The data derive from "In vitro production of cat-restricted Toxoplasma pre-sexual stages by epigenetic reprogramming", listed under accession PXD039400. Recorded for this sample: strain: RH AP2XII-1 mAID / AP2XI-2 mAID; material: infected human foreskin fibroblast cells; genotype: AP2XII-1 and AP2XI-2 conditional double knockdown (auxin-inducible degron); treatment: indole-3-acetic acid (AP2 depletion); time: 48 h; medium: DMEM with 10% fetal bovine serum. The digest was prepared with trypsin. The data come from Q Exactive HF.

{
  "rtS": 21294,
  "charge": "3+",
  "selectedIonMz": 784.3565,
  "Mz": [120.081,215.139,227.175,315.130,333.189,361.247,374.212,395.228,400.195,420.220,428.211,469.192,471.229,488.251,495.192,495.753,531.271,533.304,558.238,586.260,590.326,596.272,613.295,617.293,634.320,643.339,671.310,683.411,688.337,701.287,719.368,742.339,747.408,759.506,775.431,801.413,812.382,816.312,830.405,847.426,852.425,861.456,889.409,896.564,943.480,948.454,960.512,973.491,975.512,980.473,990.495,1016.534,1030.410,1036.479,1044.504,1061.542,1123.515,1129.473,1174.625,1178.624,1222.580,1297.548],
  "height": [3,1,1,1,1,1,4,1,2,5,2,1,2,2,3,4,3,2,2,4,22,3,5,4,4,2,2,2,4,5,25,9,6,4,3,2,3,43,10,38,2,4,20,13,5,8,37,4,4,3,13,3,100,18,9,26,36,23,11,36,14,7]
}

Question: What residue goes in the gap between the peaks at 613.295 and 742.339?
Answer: The two peaks differ by 129.044; this matches glutamate (E), residue mass 129.043.

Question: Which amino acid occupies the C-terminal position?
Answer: Lysine (K)

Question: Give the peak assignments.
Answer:
- y3 +FTK, 395.228
- y4 +W(diox), 613.295
- y5 +E, 742.339
- y6 +F, 889.409
- y7 +F, 1036.479
- y8 +S, 1123.515
- y9 +V, 1222.580
- b4, 400.195
- b5 +A, 471.229
- b6 +D, 586.260
- b7 +D, 701.287
- b8 +D, 816.312
- b10 +VD, 1030.410
- b11 +V, 1129.473
- y4-NH3, 596.272
- b13-H2O, 1297.548
- internal AGDA, 315.130
- internal FEW(diox), 495.192
- immonium F, 120.081

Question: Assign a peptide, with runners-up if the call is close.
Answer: {"RAGDADDDVDVVSFFEW(diox)FTK": "highly likely"}